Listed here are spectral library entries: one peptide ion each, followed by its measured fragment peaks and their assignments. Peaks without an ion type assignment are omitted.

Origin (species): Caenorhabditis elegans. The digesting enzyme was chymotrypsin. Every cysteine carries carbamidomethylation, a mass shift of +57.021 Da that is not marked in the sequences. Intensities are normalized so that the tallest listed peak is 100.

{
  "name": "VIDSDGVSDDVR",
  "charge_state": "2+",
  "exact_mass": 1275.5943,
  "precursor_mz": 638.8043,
  "msms": {"175.119": [15, "y1"],"185.165": [100, "a2"],"213.160": [20, "b2"],"274.188": [89, "y2"],"389.215": [17, "y3"],"423.189": [41, "y8-NH3 2+"],"591.275": [28, "y5"],"747.365": [69, "y7"],"862.390": [18, "y8"],"931.416": [13, "y9-H2O"],"949.423": [61, "y9"],"1046.441": [17, "y10-H2O"],"1064.452": [90, "y10"],"1159.525": [23, "y11-H2O"]}
}
P(correct): 0.99

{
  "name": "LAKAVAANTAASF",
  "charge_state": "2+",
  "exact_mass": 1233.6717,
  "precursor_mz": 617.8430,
  "msms": {"120.081": [42, "immonium F"],"131.082": [8, "internal AS-CO"],"143.081": [16, "internal AA"],"157.134": [13, "a2"],"159.077": [18, "internal AS"],"166.086": [100, "y1"],"171.113": [10, "internal AV"],"173.092": [11, "internal TA"],"185.129": [18, "b2"],"186.088": [10, "internal AN"],"198.087": [21, "internal NT-H2O"],"200.139": [15, "internal AK"],"216.098": [26, "internal NT"],"230.114": [7, "internal AAS"],"235.108": [24, "y2-H2O"],"242.150": [11, "internal AVA"],"253.118": [98, "y2"],"257.124": [7, "internal AAN"],"269.125": [15, "internal ANT-H2O"],"287.135": [7, "internal ANT"],"306.146": [10, "y3-H2O"],"358.173": [12, "internal AANT"],"366.251": [9, "b4-H2O"],"384.261": [32, "b4"],"483.331": [32, "b5"],"554.367": [28, "b6"],"625.404": [32, "b7"],"739.447": [38, "b8"],"822.484": [65, "b9-H2O"],"840.496": [33, "b9"],"893.520": [12, "b10-H2O"],"911.529": [14, "b10"],"982.567": [9, "b11"]}
}
P(correct): 0.99

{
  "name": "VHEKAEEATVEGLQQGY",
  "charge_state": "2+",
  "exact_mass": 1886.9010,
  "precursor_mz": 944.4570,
  "msms": {"171.113": [14, "internal GL"],"173.129": [12, "internal TV-CO"],"182.081": [62, "y1"],"186.088": [11, "internal QG"],"201.087": [9, "internal AE"],"201.124": [15, "internal TV"],"209.140": [12, "a2"],"237.135": [100, "b2"],"239.103": [42, "y2"],"239.115": [30, "internal HE-CO"],"242.150": [16, "internal LQ"],"257.125": [35, "internal QQ"],"267.109": [19, "internal HE"],"286.140": [17, "internal VEG"],"299.171": [20, "internal GLQ"],"330.130": [11, "internal AEE"],"349.151": [79, "y3-H2O"],"366.178": [69, "b3"],"395.204": [9, "internal HEK"],"477.210": [47, "y4-H2O"],"494.273": [16, "b4"],"547.300": [22, "b5-H2O"],"565.310": [28, "b5"],"694.352": [31, "b6"],"823.395": [35, "b7"],"866.436": [10, "a8"],"894.432": [42, "b8"],"977.470": [66, "b9-H2O"],"995.480": [71, "b9"],"1066.551": [10, "a10"],"1076.537": [46, "b10-H2O"],"1094.548": [43, "b10"],"1205.576": [11, "b11-H2O"],"1223.592": [40, "b11"],"1262.601": [20, "b12-H2O"],"1280.613": [67, "b12"],"1365.701": [11, "a13"],"1375.688": [11, "b13-H2O"],"1393.694": [30, "b13"],"1521.752": [12, "b14"]}
}
P(correct): 0.99

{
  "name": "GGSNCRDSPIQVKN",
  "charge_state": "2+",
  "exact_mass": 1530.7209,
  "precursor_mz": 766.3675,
  "msms": {"200.139": [5, "internal QV-CO"],"228.135": [4, "internal QV"],"228.171": [18, "internal VK"],"244.130": [9, "y2-NH3"],"261.156": [38, "y2"],"339.203": [12, "internal PIQ"],"343.198": [2, "y3-NH3"],"356.229": [2, "internal QVK"],"360.225": [8, "y3"],"417.662": [3, "b8 2+"],"426.235": [2, "internal SPIQ"],"438.272": [2, "internal PIQV"],"470.273": [4, "y4-H2O"],"488.283": [3, "y4"],"615.232": [2, "b6-NH3"],"632.258": [4, "b6"],"698.420": [2, "y6"],"747.285": [21, "b7"],"757.362": [3, "p-H2O 2+"],"785.451": [2, "y7"],"806.322": [12, "a8"],"816.307": [9, "b8-H2O"],"834.317": [40, "b8"],"913.361": [11, "b9-H2O"],"931.371": [23, "b9"],"1016.459": [79, "a10"],"1026.443": [5, "b10-H2O"],"1044.453": [73, "b10"],"1144.516": [35, "a11"],"1154.503": [8, "b11-H2O"],"1172.511": [100, "b11"],"1243.584": [100, "a12"],"1254.554": [3, "b12-NH3"],"1271.581": [38, "b12"],"1399.682": [2, "b13"],"1417.688": [4, "y12"]}
}
P(correct): 0.99

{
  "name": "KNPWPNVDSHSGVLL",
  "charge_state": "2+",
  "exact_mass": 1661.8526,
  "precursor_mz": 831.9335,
  "msms": {"159.092": [24, "immonium W"],"226.119": [31, "b2-NH3"],"243.145": [29, "b2"],"245.186": [10, "y2"],"311.172": [10, "internal PNV"],"323.171": [12, "b3-NH3"],"369.152": [7, "internal SHSG"],"381.190": [8, "internal PWP"],"398.182": [27, "internal NPW"],"426.199": [16, "internal PNVD"],"498.283": [14, "a4"],"509.251": [21, "b4-NH3"],"513.233": [8, "internal PNVDS"],"526.279": [13, "b4"],"625.368": [17, "y6"],"631.798": [10, "b11 2+"],"650.291": [28, "internal PNVDSH"],"712.399": [14, "y7"],"827.424": [14, "y8"],"951.469": [7, "b8"],"1038.497": [8, "b9"],"1040.539": [11, "y10"],"1119.583": [18, "y11-H2O"],"1137.591": [100, "y11"],"1175.558": [13, "b10"],"1319.617": [23, "b12"],"1323.669": [8, "y12"],"1420.724": [24, "y13"]}
}
P(correct): 0.99